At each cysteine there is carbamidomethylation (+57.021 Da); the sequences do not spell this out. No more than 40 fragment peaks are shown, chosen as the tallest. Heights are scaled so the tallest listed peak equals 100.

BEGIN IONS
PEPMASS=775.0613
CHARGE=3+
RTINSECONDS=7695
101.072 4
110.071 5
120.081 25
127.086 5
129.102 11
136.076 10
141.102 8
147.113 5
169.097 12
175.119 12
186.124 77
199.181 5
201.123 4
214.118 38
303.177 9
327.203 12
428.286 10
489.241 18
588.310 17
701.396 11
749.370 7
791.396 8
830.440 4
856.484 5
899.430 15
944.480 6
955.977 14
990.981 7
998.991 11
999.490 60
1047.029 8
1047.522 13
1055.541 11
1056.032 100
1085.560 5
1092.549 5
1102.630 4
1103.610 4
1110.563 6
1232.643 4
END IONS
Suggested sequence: NVLSLTDRGEFFNELVGQ[Deamidated]QR [highly likely, 85%] or NVLSLTDRGEFFNELVGQQ[Deamidated]R [less likely, 10%]
Modifications: deamidation on Q18
Chemical formula: C101H159N29O34
Precursor error: +0.7 ppm
Neutral mass: 2322.162 Da
Stretches of unproven order: N1-V2, S4-E10, G17-Q18
Fragment ions under the best match: imm Q 101.072, imm F 120.081, y1 175.119, a2 186.124, LS internal 201.123, b2 214.118, y2 303.177, b3 327.203, y4 489.241, y5 588.310, y6 701.396, y7 830.440, y8 944.480, y17^2 998.991, y18-NH3^2 1047.029, y18-NH3^2+i 1047.522, y18^2 1055.541, b10 1085.560, b11 1232.643

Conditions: The sample comes from Mus musculus. Enzyme used for proteolysis: trypsin.